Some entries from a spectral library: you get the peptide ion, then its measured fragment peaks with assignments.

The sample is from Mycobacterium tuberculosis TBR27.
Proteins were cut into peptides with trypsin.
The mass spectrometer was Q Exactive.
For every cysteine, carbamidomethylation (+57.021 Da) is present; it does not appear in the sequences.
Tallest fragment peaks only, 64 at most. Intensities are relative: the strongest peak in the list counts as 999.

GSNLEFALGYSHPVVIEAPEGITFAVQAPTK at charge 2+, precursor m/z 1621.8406
2899.427 = 107, 2828.416 = 103, 2700.353 = 152, 2601.215 = 92, 2412.238 = 100, 2411.316 = 88
2281.138 = 72 b22, 2191.165 = 84 y21, 2104.186 = 104, 1969.050 = 190, 1967.093 = 592 y19, 1884.958 = 291 b18
1813.915 = 216 b17, 1770.974 = 107 y17, 1684.875 = 172 b16, 1671.899 = 161 y16, 1613.332 = 238 precursor-NH3++, 1612.849 = 98 precursor-H2O++
1571.786 = 222 b15, 1559.826 = 128 y15 M+1, 1558.798 = 145 y15, 1472.714 = 155 b14, 1450.235 = 85, 1429.770 = 251 y14
1372.231 = 105, 1358.730 = 436 y13, 1276.597 = 447 b12, 1258.582 = 243 b12-H2O, 1248.600 = 140 a12, 1230.603 = 74
1206.646 = 93, 1132.638 = 139 y11, 1053.528 = 106, 1052.517 = 72 b10, 1014.522 = 85, 962.529 = 243 y9
861.485 = 121 y8, 832.431 = 102 b8, 815.408 = 174, 719.341 = 83 b7, 714.415 = 221 y7, 702.308 = 97 b7-NH3
701.320 = 73 b7-H2O, 643.377 = 251 y6, 609.361 = 74 PVVIEA internal, 544.309 = 319 y5, 527.285 = 251 y5-NH3, 526.298 = 141 y5-H2O
480.247 = 90, 416.250 = 571 y4, 397.207 = 130 PEGI internal, 369.212 = 128, 345.213 = 999 y3, 327.203 = 152 y3-H2O
320.161 = 91 TFA internal, 284.124 = 130 PEG internal, 259.104 = 81 b3, 248.160 = 160 y2, 228.134 = 92 NL internal, 199.108 = 143 PT internal
171.113 = 131 LG internal, 147.113 = 177 y1, 130.086 = 73 y1-NH3, 129.102 = 121 y1-H2O
Match probability: 99%

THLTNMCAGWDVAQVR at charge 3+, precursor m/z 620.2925
1001.514 = 192 y9, 986.416 = 207 b9, 930.481 = 422 y8, 929.397 = 78 b8, 873.458 = 240 y7, 858.357 = 110 b7
802.417 = 57, 767.347 = 107, 731.385 = 45, 698.328 = 227 b6, 687.378 = 999 y6, 681.309 = 39 b6-NH3
680.318 = 75 b6-H2O, 670.353 = 63 y6-NH3, 636.305 = 35, 572.351 = 709 y5, 567.289 = 225 b5, 550.273 = 41 b5-H2O M+1
549.278 = 92 b5-H2O, 504.257 = 72, 473.283 = 653 y4, 456.259 = 42 y4-NH3, 453.248 = 68 b4, 430.169 = 60 AGWD internal
428.720 = 86 y7-NH3++, 402.245 = 146 y3, 390.213 = 57, 385.217 = 33 y3-NH3, 384.178 = 105, 375.666 = 76
359.134 = 89 GWD internal, 358.179 = 35, 352.198 = 204 b3, 335.670 = 33, 334.185 = 36 b3-H2O, 329.181 = 38
311.668 = 57, 302.113 = 80 WD internal, 299.172 = 55 VAQ internal, 289.096 = 56 CAG internal, 286.139 = 60 DVA internal, 285.086 = 71
274.186 = 94 y2, 261.124 = 45, 257.161 = 53 y2-NH3, 254.150 = 37, 244.108 = 150 GW internal, 239.114 = 227 b2
232.075 = 48 CA internal, 216.114 = 118 GW-CO internal, 215.103 = 47 DV internal, 204.079 = 41 CA-CO internal, 201.124 = 40, 200.103 = 54 AQ internal
195.087 = 48, 187.107 = 63 DV-CO internal, 187.087 = 64, 175.119 = 211 y1, 170.060 = 49, 159.092 = 614 immonium W
158.092 = 38 y1-NH3, 133.043 = 140 immonium C(cam), 132.081 = 101, 130.065 = 106
Match probability: 99%